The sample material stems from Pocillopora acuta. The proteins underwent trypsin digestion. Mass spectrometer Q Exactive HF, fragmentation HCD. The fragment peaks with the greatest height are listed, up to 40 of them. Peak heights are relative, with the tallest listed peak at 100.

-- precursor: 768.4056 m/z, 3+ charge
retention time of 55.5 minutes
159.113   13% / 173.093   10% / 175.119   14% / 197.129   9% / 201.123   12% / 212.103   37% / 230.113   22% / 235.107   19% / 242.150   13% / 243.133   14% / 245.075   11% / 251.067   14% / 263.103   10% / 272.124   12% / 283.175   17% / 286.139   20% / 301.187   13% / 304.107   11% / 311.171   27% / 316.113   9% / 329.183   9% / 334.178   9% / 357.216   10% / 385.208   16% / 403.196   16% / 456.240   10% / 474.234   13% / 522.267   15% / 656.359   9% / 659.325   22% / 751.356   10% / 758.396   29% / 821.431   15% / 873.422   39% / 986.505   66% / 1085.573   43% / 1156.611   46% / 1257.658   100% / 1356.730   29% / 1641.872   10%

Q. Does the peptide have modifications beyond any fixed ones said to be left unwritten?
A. No.

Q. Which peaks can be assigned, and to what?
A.
  175.119 y1
  522.267 y4
  659.325 y5
  758.396 y6
  873.422 y7
  986.505 y8
  1085.573 y9
  1156.611 y10
  1257.658 y11
  1356.730 y12
  1641.872 y15
  821.431 y15²⁺
  230.113 b3
  329.183 b4
  212.103 b3-H2O
  311.171 b4-H2O
  474.234 b5-H2O
  301.187 a4
  173.093 int(TA)
  201.123 int(VT)
  235.107 int(YA)
  272.124 int(VGD)
  286.139 int(GDL)
  334.178 int(VYA)
  385.208 int(VGDL)

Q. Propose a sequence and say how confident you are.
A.
1. AASVYAVGDLVTAVLDVHAFER | 99%

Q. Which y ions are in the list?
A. y1, y4, y5, y6, y7, y8, y9, y10, y11, y12 and y15.

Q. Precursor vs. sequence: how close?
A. The computed m/z is 768.4059; the error is therefore -0.3 ppm.